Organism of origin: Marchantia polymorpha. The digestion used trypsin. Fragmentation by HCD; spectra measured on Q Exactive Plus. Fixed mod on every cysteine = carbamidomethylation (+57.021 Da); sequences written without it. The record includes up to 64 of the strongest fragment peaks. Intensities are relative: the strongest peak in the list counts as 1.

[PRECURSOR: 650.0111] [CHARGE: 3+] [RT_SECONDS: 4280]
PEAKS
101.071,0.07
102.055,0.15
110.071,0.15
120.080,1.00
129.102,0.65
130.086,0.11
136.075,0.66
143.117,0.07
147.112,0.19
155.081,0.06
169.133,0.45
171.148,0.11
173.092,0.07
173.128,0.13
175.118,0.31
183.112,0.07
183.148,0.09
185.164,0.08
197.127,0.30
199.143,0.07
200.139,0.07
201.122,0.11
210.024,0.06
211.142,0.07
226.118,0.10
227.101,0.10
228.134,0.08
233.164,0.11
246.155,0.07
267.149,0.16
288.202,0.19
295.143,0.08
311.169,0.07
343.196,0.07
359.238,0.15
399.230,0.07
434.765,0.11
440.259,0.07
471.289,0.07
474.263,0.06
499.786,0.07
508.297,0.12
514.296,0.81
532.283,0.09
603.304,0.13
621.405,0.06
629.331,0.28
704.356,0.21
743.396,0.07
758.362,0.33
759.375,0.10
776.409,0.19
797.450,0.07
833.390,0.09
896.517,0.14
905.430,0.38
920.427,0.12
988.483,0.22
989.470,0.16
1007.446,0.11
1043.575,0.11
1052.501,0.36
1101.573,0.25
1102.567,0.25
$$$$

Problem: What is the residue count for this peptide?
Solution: The peptide has 17 residues.

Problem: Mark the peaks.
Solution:
y1 +R	175.118
y2 +I	288.202
y4 +PE	514.296
y5 +D	629.331
y6 +E	758.362
y7 +F	905.430
y8 +F	1052.501
b3 +KVD	343.196
b4 +K	471.289
b8	797.450
b8^2	399.230
b9 +V	896.517
b10 +F	1043.575
b2-NH3	211.142
internal PGA	226.118
Imm-E	102.055
Imm-F	120.080

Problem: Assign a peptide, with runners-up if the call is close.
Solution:
1. KVDKPGATVFFEDPEIR (confidence 99%)

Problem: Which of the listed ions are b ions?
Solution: b3, b4, b8, b9 and b10.

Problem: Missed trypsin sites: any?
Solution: 1, C-terminal to K1.

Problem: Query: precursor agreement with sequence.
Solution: Calculated m/z: 650.0107; error: +0.7 ppm.